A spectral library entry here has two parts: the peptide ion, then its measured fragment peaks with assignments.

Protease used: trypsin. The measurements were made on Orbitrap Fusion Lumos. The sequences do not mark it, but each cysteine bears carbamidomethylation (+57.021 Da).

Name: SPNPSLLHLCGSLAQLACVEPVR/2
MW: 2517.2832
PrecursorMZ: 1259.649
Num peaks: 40
110.0707 11 immonium H
157.0969 10 a2
175.1185 19 y1
185.0918 15 b2
212.1029 14 internal PN
251.1495 16 internal LH
281.1230 15 b3-H2O
298.1748 12 internal PSL
299.1346 10 b3
354.2151 10 y3-NH3
367.1960 9
371.2388 34 y3
379.1650 11 b4-NH3
411.2616 10 internal PSLL
465.2102 16 b5-H2O
483.2228 12 b5
548.3204 11 internal PSLLH
550.2900 9
568.3018 11
578.2923 20 b6-H2O
596.3067 14 b6
681.3919 9 a7
709.3887 18 b7
818.4462 21 a8
830.4205 17 y7
846.4413 26 b8
959.5256 15 b9
1071.5614 12 y9
1142.5897 33 y10
1251.6471 11
1399.7295 43 y13
1559.7649 39 y14
1560.7396 47
1672.8785 31
1673.8617 36
1809.8845 65
1809.9084 31 y16
1923.9774 10
2220.1565 60 y20
2518.2742 100 p
Probability: 99%